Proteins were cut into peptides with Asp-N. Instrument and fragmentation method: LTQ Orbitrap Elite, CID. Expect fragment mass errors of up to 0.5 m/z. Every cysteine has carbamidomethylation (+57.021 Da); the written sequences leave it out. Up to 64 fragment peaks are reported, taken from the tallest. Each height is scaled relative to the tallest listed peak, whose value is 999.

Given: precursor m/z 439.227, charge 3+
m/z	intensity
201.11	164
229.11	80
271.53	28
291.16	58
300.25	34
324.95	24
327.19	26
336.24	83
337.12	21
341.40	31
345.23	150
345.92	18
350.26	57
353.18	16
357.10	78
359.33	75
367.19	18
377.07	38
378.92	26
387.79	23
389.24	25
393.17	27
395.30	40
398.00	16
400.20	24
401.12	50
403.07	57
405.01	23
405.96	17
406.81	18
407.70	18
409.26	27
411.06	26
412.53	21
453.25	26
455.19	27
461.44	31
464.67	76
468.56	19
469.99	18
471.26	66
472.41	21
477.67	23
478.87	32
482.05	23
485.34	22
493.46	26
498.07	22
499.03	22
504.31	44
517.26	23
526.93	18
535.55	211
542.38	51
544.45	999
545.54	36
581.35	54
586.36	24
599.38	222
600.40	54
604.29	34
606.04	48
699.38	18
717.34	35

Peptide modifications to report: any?
None to report.

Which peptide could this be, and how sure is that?
  DLCKSLGATHTL (prob. 0.99)

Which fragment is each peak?
201.11 [a_2], 229.11 [b_2], 389.24 [b_3], 453.25 [y_4-H2O], 471.26 [y_4], 472.41 [y_4 M+1], 517.26 [b_4], 535.55 [y_10-H2O²⁺], 544.45 [y_10²⁺], 599.38 [y_6], 600.40 [y_6 M+1], 604.29 [b_5], 717.34 [b_6]

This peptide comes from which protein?
Zinc-type alcohol dehydrogenase-like protein C16A3.02c (SPBC16A3.02c, O42909), residues 203 to 214.

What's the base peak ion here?
The m/z 544.45 peak is y_10²⁺, meaning the last 10 residues (CKSLGATHTL), charge 2+.

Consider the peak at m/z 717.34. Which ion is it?
The peak at m/z 717.34 is assigned to b_6, which represents the first 6 residues (DLCKSL), charge 1+.